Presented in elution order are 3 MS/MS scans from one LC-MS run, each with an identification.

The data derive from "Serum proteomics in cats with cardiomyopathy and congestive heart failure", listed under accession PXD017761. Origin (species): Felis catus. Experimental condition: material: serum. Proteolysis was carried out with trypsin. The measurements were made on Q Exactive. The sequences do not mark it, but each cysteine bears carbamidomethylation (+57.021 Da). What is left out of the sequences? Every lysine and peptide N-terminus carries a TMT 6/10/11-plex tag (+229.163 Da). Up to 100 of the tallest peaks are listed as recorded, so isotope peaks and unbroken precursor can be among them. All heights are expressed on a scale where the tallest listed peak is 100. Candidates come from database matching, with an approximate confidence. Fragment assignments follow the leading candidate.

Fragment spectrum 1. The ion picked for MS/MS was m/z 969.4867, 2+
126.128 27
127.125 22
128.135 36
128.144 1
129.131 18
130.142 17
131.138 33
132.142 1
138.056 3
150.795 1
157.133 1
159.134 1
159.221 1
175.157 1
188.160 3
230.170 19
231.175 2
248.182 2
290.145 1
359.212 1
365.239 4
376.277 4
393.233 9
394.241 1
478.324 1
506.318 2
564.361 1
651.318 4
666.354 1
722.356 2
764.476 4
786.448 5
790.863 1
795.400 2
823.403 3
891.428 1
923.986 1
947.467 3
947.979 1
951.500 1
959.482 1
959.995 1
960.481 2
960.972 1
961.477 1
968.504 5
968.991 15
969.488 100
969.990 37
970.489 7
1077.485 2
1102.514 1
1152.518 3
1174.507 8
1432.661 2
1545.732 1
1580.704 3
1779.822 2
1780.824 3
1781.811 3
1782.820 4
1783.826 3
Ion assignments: 376.28 y_1 +K, 564.36 y_3 +ST, 764.48 y_5 +SI, 1432.66 y_10, 1545.73 y_11 +I, 393.23 b_1 +Y, 506.32 b_2 +I, 666.35 b_3 +C, 795.40 b_4 +E, 1174.51 b_7 +NQD(na), 891.43 b_5-H2O, 365.24 a_1, 478.32 a_2, 960.48 p-H2O++, 969.49 p++, 230.17 intact tag, 126.13 tag reporter, 127.13 tag reporter, 128.14 tag reporter, 129.13 tag reporter, 130.14 tag reporter, 131.14 tag reporter, 132.14 tag reporter 13C, 231.18 intact tag 13C, 969.99 p++ 13C, 970.49 p++ 13C2
Putative IDs: {"YICENQDSISTK and a sodium ion in place of a proton (+21.982 Da), position not fixed by the fragments": 0.90}
From protein: Albumin (ALB, P49064) | Observed mass: 1936.959 Da

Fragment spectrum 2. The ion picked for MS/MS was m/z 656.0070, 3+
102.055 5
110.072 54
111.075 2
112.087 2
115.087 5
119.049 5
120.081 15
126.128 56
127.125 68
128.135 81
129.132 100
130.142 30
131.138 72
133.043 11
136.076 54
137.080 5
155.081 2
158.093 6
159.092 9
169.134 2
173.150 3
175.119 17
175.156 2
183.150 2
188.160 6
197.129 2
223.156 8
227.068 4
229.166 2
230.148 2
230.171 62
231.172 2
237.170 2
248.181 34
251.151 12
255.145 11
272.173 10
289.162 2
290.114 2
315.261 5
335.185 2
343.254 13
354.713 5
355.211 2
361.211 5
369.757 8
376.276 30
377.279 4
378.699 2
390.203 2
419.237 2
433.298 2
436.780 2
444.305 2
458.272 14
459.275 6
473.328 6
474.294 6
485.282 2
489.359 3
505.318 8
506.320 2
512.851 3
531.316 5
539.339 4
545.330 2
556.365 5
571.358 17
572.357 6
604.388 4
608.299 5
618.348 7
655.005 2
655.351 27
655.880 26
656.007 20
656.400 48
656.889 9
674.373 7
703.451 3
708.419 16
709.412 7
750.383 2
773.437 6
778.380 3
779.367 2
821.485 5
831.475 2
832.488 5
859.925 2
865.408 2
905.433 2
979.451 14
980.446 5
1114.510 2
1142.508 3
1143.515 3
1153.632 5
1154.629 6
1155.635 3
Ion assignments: 175.12 y_1 +R, 272.17 y_2 +P, 458.27 y_4 +SV, 571.36 y_5 +L, 708.42 y_6 +H, 354.71 y_6++, 343.25 b_1 +I, 474.29 b_2 +M, 531.32 b_3 +G, 618.35 b_4 +S, 778.38 b_5 +C, 865.41 b_6 +S, 979.45 b_7 +N, 1142.51 b_8 +Y, 158.09 y_1-NH3, 255.15 y_2-NH3, 315.26 a_1, 750.38 a_5, 655.01 p+++, 169.13 VP-CO internal, 197.13 VP internal, 223.16 LH-CO internal, 251.15 LH internal, 110.07 Imm-H, 112.09 Imm-R-NH3, 133.04 Imm-C(cam), 136.08 Imm-Y, 230.17 intact tag, 126.13 tag reporter, 127.13 tag reporter, 128.14 tag reporter, 129.13 tag reporter, 130.14 tag reporter, 131.14 tag reporter, 111.08 Imm-H 13C, 137.08 Imm-Y 13C, 231.17 intact tag 13C, 355.21 y_6++ 13C, 459.28 y_4 13C, 572.36 y_5 13C, 980.45 b_7 13C, 1143.52 b_8 13C
Putative IDs: {"IMGSCSNYLHLSVPR as its M+3 isotope": 0.85}
Modifications: only the fixed ones | From protein: Complement C3 (C3, A0ABI8ASK7) | Observed mass: 1964.999 Da (M+3 peak)

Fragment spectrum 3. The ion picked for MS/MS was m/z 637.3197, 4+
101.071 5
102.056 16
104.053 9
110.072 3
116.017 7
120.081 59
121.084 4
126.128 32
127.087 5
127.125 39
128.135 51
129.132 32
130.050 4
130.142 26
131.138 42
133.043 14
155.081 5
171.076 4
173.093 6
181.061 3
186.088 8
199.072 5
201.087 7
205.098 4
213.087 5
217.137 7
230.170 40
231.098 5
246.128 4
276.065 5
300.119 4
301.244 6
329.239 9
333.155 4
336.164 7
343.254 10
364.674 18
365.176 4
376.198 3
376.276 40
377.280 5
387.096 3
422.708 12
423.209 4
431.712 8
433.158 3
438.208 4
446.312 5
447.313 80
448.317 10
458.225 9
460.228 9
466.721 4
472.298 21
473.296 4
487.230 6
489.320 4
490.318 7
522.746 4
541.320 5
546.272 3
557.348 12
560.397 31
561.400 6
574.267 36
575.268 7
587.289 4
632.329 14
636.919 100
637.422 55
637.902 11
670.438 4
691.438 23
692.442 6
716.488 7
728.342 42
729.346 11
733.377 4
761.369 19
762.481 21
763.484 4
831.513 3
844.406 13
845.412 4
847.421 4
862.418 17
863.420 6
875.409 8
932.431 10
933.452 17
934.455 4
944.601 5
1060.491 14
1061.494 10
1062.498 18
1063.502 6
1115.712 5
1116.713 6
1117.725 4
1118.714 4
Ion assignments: 376.28 y_1 +K, 447.31 y_2 +A, 560.40 y_3 +I, 343.25 b_1 +I, 472.30 b_2 +E, 632.33 b_3 +C, 761.37 b_4 +E, 862.42 b_5 +T, 933.45 b_6 +A, 1062.50 b_7 +E, 844.41 b_5-H2O, 733.38 a_4, 433.16 STED internal, 102.06 Imm-E, 104.05 Imm-M, 133.04 Imm-C(cam), 230.17 intact tag, 126.13 tag reporter, 127.13 tag reporter, 128.14 tag reporter, 129.13 tag reporter, 130.14 tag reporter, 131.14 tag reporter, 377.28 y_1 13C, 448.32 y_2 13C, 561.40 y_3 13C, 845.41 b_5-H2O 13C, 863.42 b_5 13C, 934.46 b_6 13C, 1063.50 b_7 13C
Putative IDs: {"IECETAESTEDCIAM(ox)IAK as its M+1 isotope": 0.90}
Modifications: oxidation on M15 | From protein: Serotransferrin (TF, A0ABI7XZV6) | Observed mass: 2545.250 Da (M+1 peak)